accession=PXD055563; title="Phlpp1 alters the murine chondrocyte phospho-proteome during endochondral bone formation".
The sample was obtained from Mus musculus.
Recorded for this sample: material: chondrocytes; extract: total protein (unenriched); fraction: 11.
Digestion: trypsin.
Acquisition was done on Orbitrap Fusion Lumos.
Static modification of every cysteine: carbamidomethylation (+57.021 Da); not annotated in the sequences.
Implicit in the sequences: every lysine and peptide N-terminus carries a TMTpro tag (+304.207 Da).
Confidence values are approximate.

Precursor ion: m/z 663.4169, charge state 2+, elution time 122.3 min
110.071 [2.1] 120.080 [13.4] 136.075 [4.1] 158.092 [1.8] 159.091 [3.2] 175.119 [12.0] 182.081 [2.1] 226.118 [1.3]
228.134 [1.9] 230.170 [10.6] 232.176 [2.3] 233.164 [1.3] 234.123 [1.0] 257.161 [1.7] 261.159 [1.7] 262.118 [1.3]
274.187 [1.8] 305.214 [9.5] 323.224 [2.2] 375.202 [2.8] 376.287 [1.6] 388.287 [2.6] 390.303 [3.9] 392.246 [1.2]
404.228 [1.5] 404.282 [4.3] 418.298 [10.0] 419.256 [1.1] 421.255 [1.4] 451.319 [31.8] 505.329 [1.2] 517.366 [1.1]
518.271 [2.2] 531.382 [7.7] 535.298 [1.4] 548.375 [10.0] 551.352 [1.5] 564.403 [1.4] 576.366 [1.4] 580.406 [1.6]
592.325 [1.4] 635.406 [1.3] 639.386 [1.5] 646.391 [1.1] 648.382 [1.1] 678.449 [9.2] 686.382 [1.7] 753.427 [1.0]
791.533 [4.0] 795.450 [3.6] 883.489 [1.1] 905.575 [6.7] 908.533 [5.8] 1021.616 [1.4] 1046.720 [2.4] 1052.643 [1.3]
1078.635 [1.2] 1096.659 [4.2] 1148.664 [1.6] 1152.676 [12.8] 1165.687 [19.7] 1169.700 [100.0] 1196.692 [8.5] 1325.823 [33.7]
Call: LIFLNFVR 99%
PTMs: only the fixed ones; Matched intensity: 35%; Bonds covered: 7 of 7; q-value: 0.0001; Source protein: Lysophosphatidylserine lipase ABHD12 (Abhd12, Q99LR1); Species: Mus musculus; Neutral mass: 1324.819 Da; Order not shown by the fragments: none
Assignments:
- 1325.823: p
- 120.080: immonium F
- 175.119: y1
- 418.298: b1
- 305.214: tag ion
- 678.449: b3
- 531.382: b2
- 905.575: b5
- 908.533: y7
- 791.533: b4
- 390.303: a1
- 795.450: y6
- 375.202: int FLN
- 518.271: y4-17
- 274.187: y2
- 158.092: y1-17
- 257.161: y2-17
- 404.228: y3-17
- 421.255: y3
- 535.298: y4
- 1052.643: b6
- 648.382: y5